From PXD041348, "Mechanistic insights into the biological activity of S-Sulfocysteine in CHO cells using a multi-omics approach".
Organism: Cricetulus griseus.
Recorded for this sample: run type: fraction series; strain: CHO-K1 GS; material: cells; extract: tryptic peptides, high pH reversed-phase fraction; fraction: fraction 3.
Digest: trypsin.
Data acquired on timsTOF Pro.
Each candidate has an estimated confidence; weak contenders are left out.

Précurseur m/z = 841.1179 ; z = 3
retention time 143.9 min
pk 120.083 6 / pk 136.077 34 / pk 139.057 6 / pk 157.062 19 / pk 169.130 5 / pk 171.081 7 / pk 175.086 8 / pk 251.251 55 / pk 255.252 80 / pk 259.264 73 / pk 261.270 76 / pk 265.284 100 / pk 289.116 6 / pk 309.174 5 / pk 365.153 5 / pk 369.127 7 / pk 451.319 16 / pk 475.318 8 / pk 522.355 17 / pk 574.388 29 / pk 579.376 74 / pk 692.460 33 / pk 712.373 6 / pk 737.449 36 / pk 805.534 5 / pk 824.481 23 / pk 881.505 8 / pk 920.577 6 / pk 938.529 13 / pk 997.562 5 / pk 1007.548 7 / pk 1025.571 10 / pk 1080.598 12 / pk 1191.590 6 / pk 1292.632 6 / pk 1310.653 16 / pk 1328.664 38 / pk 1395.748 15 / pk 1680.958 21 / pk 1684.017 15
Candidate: [TMTpro]-GIVYSGGSSDTIC[Carbamidomethyl]DLLGAK[TMTpro]
Assignment confidence: very high, 99%
Mods: a TMTpro tag on the N-terminus, carbamidomethylation on C13 and a TMTpro tag on K19
Chemical formula: C97[13C]14H183N23[15N]4O36S
Theoretical neutral mass: 2520.3391 Da
Bonds covered: 14 of 18
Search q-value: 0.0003
Precursor neutral mass: 2520.332 Da
Residues the ladder does not order: G1-I2, S8-T11
Assignments: 136.08 [imm. Y]; 289.12 [internal SGGS]; 451.32 [y1]; 475.32 [b2]; 522.36 [y2]; 574.39 [b3]; 579.38 [y3]; 692.46 [y4]; 737.45 [b4]; 805.53 [y5]; 824.48 [b5]; 881.51 [b6]; 920.58 [y6]; 938.53 [b7]; 1007.55 [b8-H2O]; 1080.60 [y7]; 1310.65 [b11-H2O]; 1328.66 [b11]